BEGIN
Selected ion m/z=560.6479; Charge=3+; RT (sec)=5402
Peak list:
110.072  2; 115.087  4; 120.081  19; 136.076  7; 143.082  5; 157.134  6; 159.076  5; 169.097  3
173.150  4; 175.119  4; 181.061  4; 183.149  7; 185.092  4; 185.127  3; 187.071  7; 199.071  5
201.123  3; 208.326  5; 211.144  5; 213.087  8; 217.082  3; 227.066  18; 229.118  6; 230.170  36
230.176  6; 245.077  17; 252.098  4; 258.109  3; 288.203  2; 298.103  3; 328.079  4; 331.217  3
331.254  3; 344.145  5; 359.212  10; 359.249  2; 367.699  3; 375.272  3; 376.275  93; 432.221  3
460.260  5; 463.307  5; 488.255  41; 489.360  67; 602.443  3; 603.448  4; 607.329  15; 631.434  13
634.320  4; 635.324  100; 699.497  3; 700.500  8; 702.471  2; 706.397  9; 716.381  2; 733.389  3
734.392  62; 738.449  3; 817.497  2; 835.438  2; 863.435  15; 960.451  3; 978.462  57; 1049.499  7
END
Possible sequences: {"(+229.16)-EEFVEDAAALK(+229.16)": "almost certain, 99%"}
Modifications: a TMT 6/10/11-plex tag on the N-terminus and a TMT 6/10/11-plex tag on K11
Precursor error: +2.1 ppm
Explained intensity: 84%
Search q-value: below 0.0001
Protein match: Protein unc-45 homolog A (UNC45A, Q9H3U1)
Taxon: Homo sapiens
Neutral mass: 1678.922 Da
Residues the ladder does not order: none
Fragment annotation: b3 = 635.324, y1 = 376.275, y2 = 489.360, b4 = 734.392, b6 = 978.462, b2 = 488.255, whole tag = 230.170, immonium F = 120.081, int(ED-H2O) = 227.066, int(ED) = 245.077, a3 = 607.329, b5 = 863.435, y4 = 631.434, b1 = 359.212, a4 = 706.397, b7 = 1049.499, int(DA) = 187.071, int(VE) = 229.118, int(AL-CO) = 157.134, int(VED) = 344.145, a2 = 460.260, int(AA) = 143.082, int(DA-CO) = 159.076, int(AA-CO) = 115.087, b6-H2O = 960.451, int(AL) = 185.127, int(VE-CO) = 201.123, a1 = 331.217, int(DAA) = 258.109, int(ED-CO) = 217.082, y6 = 817.497, y1-NH3 = 359.249, y5 = 702.471, a5 = 835.438, b4-H2O = 716.381

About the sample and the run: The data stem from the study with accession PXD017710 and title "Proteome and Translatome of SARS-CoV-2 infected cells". Species: Homo sapiens. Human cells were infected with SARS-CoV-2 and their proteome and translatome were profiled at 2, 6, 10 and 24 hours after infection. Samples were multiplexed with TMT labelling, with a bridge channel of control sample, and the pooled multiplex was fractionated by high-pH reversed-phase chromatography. Sample conditions: run type: fraction series; material: cells; fraction: 2. The peptides result from digestion with trypsin. The mass spectrometer used was Q Exactive HF, with HCD as the fragmentation method.